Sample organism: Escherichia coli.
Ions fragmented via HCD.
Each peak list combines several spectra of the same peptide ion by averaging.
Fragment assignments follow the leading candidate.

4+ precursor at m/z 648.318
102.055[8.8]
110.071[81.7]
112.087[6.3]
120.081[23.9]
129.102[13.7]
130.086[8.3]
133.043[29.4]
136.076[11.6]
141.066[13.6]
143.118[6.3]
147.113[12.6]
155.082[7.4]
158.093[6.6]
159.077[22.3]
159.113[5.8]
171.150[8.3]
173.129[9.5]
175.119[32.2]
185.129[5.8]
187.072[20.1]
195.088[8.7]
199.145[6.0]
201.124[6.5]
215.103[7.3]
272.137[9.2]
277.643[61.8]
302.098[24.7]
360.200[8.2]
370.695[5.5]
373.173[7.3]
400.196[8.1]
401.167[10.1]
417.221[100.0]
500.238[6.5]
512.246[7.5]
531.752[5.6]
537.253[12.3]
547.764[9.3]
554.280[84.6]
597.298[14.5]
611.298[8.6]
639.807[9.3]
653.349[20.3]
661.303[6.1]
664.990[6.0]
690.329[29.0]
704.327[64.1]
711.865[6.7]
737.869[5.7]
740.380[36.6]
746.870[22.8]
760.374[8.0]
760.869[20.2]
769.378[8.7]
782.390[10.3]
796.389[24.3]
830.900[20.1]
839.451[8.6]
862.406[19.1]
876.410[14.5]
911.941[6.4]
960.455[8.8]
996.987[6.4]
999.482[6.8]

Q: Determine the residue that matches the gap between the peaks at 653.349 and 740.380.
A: The observed gap, 87.031, agrees with the residue mass of serine (S), 87.032.

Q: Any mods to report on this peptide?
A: Yes, list a potassium ion in place of a proton on E14 and carbamidomethylation on C17.

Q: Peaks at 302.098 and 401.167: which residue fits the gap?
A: Gap 99.069: valine (V), residue mass 99.068.

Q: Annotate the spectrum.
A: y1 +R at 175.119; y3 +AN at 360.200; y4 +G at 417.221; y5 +H at 554.280; y5(2+) at 277.643; y6 +V at 653.349; y7 +S at 740.380; y7(2+) at 370.695; y8 +V at 839.451; y9 +C(cam) at 999.482; b2 +GE at 187.072; b3 +D at 302.098; b4 +V at 401.167; b5 +V at 500.238; y1-NH3 at 158.093; y2-NH3 at 272.137; y4-NH3 at 400.196; y5-NH3 at 537.253; a2 at 159.077; a4 at 373.173; internal PG at 155.082; internal VV-CO at 171.150; internal IA at 185.129; internal HG at 195.088; internal VV at 199.145; internal DV at 215.103; imm(E) at 102.055; imm(H) at 110.071; imm(R-NH3) at 112.087; imm(F) at 120.081; imm(C(cam)) at 133.043

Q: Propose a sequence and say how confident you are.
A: GEDVVVPGLFAVGEIAC(cam)VSVHGANR with a potassium ion in place of a proton (+37.956 Da); the site is not settled, secure, 99%

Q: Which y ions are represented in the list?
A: y1, y3, y4, y5, y6, y7, y8 and y9.

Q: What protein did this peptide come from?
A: Succinate dehydrogenase flavoprotein subunit (sdhA, P0AC41), residues 375 to 399.

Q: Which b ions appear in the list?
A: b2, b3, b4 and b5.